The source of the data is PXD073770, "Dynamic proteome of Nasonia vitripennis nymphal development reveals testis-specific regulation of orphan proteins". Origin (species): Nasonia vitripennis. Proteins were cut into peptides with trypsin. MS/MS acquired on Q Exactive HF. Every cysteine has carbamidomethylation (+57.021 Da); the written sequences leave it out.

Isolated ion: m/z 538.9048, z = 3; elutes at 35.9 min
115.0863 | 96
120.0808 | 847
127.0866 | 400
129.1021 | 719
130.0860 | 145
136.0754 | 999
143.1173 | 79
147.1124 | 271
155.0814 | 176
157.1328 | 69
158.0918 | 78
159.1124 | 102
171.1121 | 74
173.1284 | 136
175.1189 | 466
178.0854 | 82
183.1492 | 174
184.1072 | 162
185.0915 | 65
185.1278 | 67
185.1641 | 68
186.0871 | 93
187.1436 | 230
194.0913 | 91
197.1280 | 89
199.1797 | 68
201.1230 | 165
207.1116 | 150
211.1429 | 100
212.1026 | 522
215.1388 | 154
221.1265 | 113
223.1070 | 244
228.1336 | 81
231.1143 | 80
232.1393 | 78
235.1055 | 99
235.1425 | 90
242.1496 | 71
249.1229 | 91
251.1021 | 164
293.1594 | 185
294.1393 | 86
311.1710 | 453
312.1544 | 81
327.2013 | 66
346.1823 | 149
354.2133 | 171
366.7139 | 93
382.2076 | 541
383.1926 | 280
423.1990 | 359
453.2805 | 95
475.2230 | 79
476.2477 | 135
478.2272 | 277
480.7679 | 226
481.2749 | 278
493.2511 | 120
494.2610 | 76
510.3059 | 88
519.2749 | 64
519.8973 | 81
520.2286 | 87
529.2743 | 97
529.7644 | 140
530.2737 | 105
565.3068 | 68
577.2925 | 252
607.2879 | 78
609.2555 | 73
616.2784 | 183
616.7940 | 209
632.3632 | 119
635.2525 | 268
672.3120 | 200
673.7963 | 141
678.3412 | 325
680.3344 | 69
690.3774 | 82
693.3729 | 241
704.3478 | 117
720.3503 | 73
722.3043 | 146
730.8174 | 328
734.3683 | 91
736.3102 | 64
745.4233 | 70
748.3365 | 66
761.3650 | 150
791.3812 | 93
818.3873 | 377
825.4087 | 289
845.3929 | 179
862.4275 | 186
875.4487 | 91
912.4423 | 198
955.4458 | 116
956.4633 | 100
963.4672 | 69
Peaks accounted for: 175.1189 y1+ +R, 346.1823 y3+ +GN, 493.2511 y4+ +F, 607.2879 y5+ +N, 704.3478 y6+ +P, 761.3650 y7+ +G, 818.3873 y8+ +G, 955.4458 y9+ +H, 478.2272 y9++, 616.2784 y11++ +FE, 673.7963 y12++ +D, 730.8174 y13++ +N, 519.8973 y14+++ +P, 155.0814 b2+ +GP, 158.0918 y1-NH3+, 722.3043 y13-NH3++, 127.0866 a2+, 212.1026 internal GGP, 120.0808 Imm-F, 520.2286 y14+++ M+1
Best candidate: GPNDFEHGGPNFGNR
Probability correct: 99%
Other possibilities: none in contention
Theoretical neutral mass: 1613.6971 Da
Mass error: -2.8 ppm
Bonds covered: 12 of 14
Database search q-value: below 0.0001
Residues the ladder does not order: F5-E6, G13-N14